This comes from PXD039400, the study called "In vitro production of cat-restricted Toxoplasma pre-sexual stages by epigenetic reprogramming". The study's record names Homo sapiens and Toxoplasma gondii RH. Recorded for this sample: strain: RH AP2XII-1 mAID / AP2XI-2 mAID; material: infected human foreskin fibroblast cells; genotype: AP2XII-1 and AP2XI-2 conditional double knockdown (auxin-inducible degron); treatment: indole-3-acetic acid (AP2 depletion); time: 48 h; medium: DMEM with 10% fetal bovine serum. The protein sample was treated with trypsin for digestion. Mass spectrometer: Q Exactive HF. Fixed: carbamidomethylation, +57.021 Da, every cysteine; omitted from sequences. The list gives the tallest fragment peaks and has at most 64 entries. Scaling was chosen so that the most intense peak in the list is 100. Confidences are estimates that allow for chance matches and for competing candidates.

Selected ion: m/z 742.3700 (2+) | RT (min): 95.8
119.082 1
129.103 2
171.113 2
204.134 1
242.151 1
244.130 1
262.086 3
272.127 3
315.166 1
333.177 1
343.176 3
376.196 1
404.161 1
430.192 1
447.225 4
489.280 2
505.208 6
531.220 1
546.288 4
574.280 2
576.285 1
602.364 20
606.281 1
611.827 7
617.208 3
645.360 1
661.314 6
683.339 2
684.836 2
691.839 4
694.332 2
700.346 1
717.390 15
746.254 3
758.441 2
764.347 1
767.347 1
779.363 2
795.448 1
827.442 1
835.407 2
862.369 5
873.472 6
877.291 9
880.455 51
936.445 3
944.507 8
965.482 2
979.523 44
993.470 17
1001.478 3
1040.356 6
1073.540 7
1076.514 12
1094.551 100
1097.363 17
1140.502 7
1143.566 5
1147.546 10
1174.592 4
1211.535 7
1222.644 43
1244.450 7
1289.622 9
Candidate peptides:
  TCKDVYDLLNSR	99%
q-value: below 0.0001; Observed mass: 1482.725 Da
Identified fragments: 244.130 (internal KD) | 262.086 (b2) | 315.166 (internal LNS) | 376.196 (y3) | 404.161 (internal CKD) | 489.280 (y4) | 505.208 (b4) | 602.364 (y5) | 611.827 (y10^2) | 691.839 (y11^2) | 717.390 (y6) | 767.347 (b6) | 880.455 (y7) | 979.523 (y8) | 1094.551 (y9) | 1222.644 (y10)